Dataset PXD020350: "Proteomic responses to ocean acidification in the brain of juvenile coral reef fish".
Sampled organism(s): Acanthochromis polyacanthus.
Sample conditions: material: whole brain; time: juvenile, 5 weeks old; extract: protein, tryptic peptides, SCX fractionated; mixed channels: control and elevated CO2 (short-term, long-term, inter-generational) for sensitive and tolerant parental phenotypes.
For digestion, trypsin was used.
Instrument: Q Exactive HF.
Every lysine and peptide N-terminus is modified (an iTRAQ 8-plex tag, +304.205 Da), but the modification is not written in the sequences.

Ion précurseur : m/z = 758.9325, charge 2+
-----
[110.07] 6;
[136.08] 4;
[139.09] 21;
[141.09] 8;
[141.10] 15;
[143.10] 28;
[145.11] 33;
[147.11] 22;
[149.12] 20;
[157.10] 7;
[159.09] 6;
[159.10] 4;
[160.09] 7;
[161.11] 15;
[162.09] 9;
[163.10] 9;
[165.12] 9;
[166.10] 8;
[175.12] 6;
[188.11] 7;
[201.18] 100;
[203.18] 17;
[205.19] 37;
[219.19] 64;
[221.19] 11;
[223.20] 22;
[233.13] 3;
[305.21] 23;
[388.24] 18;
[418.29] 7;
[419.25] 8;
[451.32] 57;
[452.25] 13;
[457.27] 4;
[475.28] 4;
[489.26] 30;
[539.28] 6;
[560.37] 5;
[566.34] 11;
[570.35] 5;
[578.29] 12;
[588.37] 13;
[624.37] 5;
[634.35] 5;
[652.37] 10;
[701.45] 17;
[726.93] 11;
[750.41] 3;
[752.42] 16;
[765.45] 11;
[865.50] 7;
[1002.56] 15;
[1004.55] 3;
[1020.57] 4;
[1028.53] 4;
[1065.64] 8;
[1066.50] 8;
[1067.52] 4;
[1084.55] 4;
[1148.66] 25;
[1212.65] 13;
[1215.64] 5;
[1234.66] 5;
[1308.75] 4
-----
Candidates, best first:
1. M[Oxidation]SIIWDK | 50%
2. M[Oxidation]SLIWDK | 50%
Explained peaks under the best match: y1 = 451.32 | y2 = 566.34 | y3 = 752.42 | y4 = 865.50 | y6 = 1065.64 | b1 = 452.25 | b2 = 539.28 | b3 = 652.37 | b4 = 765.45 | b2-CH4SO = 475.28 | b3-CH4SO = 588.37 | b3-H2O = 634.35 | b4-CH4SO = 701.45 | b6-CH4SO = 1002.56 | a3 = 624.37 | p-CH4SO²⁺ = 726.93 | p-NH3²⁺ = 750.41 | imm W = 159.09 | whole tag = 305.21